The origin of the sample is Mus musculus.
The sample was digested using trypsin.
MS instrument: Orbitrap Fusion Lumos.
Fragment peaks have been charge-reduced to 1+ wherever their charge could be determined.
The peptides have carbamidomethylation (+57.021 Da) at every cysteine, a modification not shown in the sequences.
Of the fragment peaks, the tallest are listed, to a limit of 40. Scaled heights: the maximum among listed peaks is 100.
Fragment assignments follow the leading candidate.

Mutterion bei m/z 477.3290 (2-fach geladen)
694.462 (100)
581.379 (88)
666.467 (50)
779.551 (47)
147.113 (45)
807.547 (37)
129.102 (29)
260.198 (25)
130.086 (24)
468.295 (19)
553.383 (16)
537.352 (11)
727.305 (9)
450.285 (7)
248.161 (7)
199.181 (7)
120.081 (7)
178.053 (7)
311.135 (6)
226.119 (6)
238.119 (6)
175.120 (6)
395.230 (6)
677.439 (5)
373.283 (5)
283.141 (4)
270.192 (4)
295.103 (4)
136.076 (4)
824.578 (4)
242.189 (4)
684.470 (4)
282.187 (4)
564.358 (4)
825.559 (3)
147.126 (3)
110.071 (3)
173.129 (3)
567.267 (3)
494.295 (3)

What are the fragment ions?
129.10 y1-H2O+, 130.09 y1-NH3+, 147.11 y1+, 242.19 y2-H2O+, 260.20 y2+, 270.19 b2+, 282.19 b5-H2O++, 373.28 y3+, 450.29 b4-H2O+, 468.30 b4+, 553.38 a5+, 581.38 b5+, 666.47 a6+, 677.44 b6-NH3+, 684.47 y6+, 694.46 b6+, 779.55 a7+, 807.55 b7+

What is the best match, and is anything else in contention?
  RLPTLLLK [0.99]

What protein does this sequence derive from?
U3 small nucleolar ribonucleoprotein protein IMP3 (Imp3, Q921Y2), residues 110 to 117.

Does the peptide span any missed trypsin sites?
The chain stayed uncut after R1, which makes 1.